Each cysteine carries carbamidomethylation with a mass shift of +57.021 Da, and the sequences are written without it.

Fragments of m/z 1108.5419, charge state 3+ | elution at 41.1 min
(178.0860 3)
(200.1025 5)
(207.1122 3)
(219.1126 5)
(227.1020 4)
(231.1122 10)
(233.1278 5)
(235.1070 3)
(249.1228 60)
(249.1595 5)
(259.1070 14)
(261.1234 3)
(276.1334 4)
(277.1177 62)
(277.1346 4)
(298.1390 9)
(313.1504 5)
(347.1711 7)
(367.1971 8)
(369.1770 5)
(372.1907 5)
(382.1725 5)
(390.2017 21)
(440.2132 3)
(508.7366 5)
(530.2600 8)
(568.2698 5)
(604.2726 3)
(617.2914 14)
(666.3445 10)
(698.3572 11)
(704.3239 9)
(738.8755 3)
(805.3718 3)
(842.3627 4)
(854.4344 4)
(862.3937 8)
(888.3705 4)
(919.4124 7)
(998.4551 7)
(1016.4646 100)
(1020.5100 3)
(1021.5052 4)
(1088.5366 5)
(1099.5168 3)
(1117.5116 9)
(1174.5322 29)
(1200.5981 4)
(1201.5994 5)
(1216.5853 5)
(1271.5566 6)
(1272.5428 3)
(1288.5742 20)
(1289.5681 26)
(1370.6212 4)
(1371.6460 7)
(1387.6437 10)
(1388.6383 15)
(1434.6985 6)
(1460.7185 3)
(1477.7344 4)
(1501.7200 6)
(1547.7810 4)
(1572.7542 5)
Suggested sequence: (ac)-AYLYDNKKPEAAAQFALVNGTPGGTSSYGYK (0.80)
Precursor neutral mass: 3322.604 Da
Peak identities:
ion	m/z
y3	367.1971
y4	530.2600
y5	617.2914
y6	704.3239
y7	805.3718
y8	862.3937
y9	919.4124
y10	1016.4646
y10^2+	508.7366
y11	1117.5116
y12	1174.5322
y13	1288.5742
y14	1387.6437
b2	277.1177
b3	390.2017
b13	1477.7344
y10-18	998.4551
y13-17	1271.5566
y14-17	1370.6212
b2-18	259.1070
b3-18	372.1907
b8-18	1020.5100
b8-17	1021.5052
a2	249.1228
int AQ	200.1025
int FA	219.1126
int PE	227.1020
int QF	276.1334
int PEA	298.1390
int GTPG	313.1504
int AQF	347.1711
int PEAA	369.1770
int PEAAA	440.2132
int PEAAAQ	568.2698
y13 isotope	1289.5681
y14 isotope	1388.6383

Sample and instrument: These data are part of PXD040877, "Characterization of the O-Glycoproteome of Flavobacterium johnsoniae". Taxon: Flavobacterium johnsoniae UW101. Sample conditions: strain: UW101; extract: SDS-PAGE gel bands, trypsin digest. Peptides were generated by digestion with trypsin. Mass spectrometer: Orbitrap Fusion Lumos.